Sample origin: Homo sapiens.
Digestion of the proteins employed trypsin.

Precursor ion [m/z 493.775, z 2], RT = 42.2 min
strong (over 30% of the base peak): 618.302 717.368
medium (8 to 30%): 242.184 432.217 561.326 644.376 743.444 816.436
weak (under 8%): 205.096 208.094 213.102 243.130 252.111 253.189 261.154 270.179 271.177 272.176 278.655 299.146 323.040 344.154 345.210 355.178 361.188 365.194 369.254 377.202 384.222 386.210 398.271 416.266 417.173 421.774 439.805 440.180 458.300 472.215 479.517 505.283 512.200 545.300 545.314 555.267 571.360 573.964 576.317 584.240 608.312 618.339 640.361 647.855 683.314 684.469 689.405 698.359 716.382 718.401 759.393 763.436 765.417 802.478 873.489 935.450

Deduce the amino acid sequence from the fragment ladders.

Precursor (2+) at m/z 493.775: neutral mass 985.535 Da.

y series, reading in from the C-terminus, initial value water plus a proton (19.018):
y? 361.188: +342.170 = a gap that could be R + W
y? 432.217: +71.029 = A
y? 618.302: +186.085 = W
y? 717.368: +99.066 = V
y? 816.436: +99.068 = V
MH+ exceeds the last y ion by 170.11, corresponding to L/I with the terminal +57.02

The b series goes from the N-terminus, and its starting value is a proton (1.007):
b2 270.179: +269.172 = a gap that could be L/I + R
b3 369.254: +99.075 = V

Partial sequence: (cam)-LVVWA[342.170]. I and L are not distinguished.

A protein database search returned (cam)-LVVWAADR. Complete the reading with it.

342.170: ADR, 342.165 by calculation
Total: 985.535 Da calculated, 985.535 Da from the precursor.

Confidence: high
What each peak is: 242.18 [a2], 270.18 [b2], 344.15 [y3-NH3], 361.19 [y3], 369.25 [b3], 432.22 [y4], 618.30 [y5], 717.37 [y6], 816.44 [y7]